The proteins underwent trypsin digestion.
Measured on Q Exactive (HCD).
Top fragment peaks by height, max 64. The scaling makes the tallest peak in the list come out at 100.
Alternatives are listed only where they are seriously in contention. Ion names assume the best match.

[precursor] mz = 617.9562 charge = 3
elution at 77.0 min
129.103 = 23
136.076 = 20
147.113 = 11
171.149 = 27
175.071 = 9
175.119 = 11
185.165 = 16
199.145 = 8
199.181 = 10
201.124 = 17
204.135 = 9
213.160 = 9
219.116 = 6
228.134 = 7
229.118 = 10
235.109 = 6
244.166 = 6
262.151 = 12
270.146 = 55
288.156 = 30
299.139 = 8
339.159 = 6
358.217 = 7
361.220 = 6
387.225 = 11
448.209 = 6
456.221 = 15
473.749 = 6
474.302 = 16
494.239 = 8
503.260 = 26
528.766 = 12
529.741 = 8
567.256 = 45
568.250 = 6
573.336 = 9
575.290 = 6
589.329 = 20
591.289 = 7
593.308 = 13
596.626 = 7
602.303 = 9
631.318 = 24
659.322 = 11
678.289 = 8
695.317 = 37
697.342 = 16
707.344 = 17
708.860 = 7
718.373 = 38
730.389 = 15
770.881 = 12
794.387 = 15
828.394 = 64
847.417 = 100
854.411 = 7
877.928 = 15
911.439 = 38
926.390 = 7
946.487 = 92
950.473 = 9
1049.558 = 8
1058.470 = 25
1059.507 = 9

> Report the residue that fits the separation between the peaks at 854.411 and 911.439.
Delta = 57.028; match: glycine (G) (residue mass 57.021).

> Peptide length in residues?
Peptide length = 16 residues.

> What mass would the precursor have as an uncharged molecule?
With 1.00728 as the proton mass, (m/z − 1.00728) × 3 = 1850.847 Da.

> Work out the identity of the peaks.
175.119 → y_1
567.256 → y_5
695.317 → y_6
794.387 → y_7
229.118 → b_2
494.239 → b_4
593.308 → b_5
707.344 → b_6
854.411 → b_7
911.439 → b_8
456.221 → b_8(2+)
1058.470 → b_9
529.741 → b_9(2+)
503.260 → y_5-CH4SO
631.318 → y_6-CH4SO
678.289 → y_6-NH3
339.159 → y_6-H2O(2+)
730.389 → y_7-CH4SO
575.290 → b_5-H2O
201.124 → a_2
596.626 → precursor-CH4SO(3+)

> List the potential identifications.
DLQHVNFGM[+15.9949]VQGM[+15.9949]STR (prob. 0.99)

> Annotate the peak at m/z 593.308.
The peak at m/z 593.308 belongs to b_5, i.e. the first 5 residues (DLQHV), charge 1+.